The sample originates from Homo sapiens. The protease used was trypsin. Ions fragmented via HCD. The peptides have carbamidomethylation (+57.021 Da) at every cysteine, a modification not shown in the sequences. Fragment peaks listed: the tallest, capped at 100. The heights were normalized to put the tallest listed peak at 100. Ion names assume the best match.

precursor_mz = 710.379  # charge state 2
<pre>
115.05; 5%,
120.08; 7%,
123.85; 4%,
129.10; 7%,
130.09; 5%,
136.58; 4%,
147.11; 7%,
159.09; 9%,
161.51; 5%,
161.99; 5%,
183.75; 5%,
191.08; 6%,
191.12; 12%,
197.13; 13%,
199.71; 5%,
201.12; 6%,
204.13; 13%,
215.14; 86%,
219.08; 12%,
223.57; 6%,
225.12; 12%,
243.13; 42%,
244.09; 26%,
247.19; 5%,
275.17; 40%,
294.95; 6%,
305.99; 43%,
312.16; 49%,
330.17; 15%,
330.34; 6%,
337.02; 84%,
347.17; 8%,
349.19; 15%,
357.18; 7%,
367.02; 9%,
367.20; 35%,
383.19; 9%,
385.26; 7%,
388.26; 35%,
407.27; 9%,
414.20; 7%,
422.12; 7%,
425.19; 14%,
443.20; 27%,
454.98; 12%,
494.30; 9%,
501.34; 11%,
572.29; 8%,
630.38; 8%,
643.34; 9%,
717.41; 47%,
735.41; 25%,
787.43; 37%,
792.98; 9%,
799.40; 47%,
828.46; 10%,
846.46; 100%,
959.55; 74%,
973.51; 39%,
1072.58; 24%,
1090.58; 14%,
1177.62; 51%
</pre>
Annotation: y1 147.11, y2 204.13, y3 275.17, y4 388.26, y5 501.34, y6 630.38, y7 717.41, y8 846.46, y9 959.55, y10 1090.58, y11 1177.62, b2 243.13, b3 330.17, y1-H2O 129.10, y1-NH3 130.09, y10-H2O 1072.58, b2-H2O 225.12, b3-H2O 312.16, b4-H2O 443.20, a2 215.14, internal SM-CO 191.08, internal LS 201.12, internal SM 219.08
Match: ELSMLESEILAGK
Conf.: 0.99
Formula: C61H106N14O22S; Calculated mass: 1418.7327 Da; Backbone bonds with an ion: 11 of 12; Species: Homo sapiens; Neutral mass: 1418.743 Da; Order taken from the database: E1-L2